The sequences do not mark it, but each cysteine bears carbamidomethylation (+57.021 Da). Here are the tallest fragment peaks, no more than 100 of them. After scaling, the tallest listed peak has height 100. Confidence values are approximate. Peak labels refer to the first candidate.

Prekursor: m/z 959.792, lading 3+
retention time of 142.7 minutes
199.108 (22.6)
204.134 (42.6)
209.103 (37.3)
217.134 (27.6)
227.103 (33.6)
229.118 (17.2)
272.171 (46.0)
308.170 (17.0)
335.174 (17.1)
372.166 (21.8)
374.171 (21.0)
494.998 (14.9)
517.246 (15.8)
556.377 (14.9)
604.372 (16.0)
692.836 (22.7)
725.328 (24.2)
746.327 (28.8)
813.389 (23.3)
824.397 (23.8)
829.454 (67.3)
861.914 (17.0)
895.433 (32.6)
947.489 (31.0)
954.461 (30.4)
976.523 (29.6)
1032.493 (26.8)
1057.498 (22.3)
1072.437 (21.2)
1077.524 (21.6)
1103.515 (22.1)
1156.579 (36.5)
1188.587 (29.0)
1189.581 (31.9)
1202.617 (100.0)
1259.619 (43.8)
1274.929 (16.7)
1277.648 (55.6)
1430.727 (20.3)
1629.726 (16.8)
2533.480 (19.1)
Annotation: 204.134 is y2, 308.170 is internal VHA, 335.174 is y3, 692.836 is b12^2+, 725.328 is y6, 813.389 is b7, 824.397 is y7, 895.433 is y8, 1032.493 is y9, 1156.579 is b10, 1188.587 is y11, 1189.581 is y11 13C, 1259.619 is y12
Candidate: EQNGRLDMLVNNAYAGVHAVFENMGK
Match confidence: very likely
Lower-ranked matches: none
PTMs: none; Theoretical neutral mass: 2876.3698 Da; Explained intensity: 31%; Backbone bonds with an ion: 11 of 25; Protein: Dehydrogenase/reductase (SDR family) member 1 (DHRS1, A0A671XF69); Protein positions: 79-104; Measured neutral mass: 2876.354 Da

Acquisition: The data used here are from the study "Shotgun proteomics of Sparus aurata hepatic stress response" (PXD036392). Taxonomy: Sparus aurata. Sample conditions: material: liver; trial: overcrowding; time: 54 days. Enzymatic digestion was performed using trypsin. Recorded on Q Exactive.